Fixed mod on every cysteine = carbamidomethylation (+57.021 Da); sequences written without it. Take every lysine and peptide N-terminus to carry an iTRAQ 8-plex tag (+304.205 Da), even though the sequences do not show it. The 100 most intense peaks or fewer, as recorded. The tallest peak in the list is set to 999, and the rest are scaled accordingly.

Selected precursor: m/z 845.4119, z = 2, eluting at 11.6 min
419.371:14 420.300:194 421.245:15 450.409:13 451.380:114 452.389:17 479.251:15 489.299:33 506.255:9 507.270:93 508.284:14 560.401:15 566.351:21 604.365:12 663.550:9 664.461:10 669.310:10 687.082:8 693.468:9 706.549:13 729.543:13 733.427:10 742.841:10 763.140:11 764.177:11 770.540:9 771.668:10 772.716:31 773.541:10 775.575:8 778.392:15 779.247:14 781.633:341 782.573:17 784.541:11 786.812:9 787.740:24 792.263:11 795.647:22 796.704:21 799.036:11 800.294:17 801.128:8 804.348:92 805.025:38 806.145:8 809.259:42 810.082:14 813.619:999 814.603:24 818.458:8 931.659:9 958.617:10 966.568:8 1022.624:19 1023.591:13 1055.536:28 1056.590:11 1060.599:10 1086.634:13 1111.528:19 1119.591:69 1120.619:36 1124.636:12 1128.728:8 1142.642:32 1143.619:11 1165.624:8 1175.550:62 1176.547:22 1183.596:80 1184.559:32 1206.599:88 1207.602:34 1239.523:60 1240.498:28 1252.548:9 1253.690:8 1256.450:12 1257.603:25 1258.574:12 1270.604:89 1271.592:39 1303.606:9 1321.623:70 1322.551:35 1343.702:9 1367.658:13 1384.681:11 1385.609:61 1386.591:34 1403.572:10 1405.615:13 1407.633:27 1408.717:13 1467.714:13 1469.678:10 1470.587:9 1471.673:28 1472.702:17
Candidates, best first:
- DSPPM[Oxidation]M[Oxidation]EDK - 0.90
Mods: oxidation on M5 and oxidation on M6
Chemical formula: C56[13C]14H116N16[15N]2O25S2
Theoretical neutral mass: 1688.8211 Da
Share of listed intensity explained: 13%
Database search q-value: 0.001
Source protein: Proline-rich protein 3 (Prr3, Q6MG07)
Precursor neutral mass: 1688.809 Da
Order not shown by the fragments: P3-E7
Assigned peaks:
507.27 b2
566.35 y2
1183.60 y7
1206.60 y8-CH4SO
1207.60 y8-CH4SO M+1
1239.52 b8
1270.60 y8
1271.59 y8 M+1

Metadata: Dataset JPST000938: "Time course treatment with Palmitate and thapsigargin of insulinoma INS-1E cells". Sample from Rattus rattus. The sample: material: INS-1E insulinoma cells; strain: INS-1E. Digestion protease: trypsin. Setup: LTQ Orbitrap Velos, CID.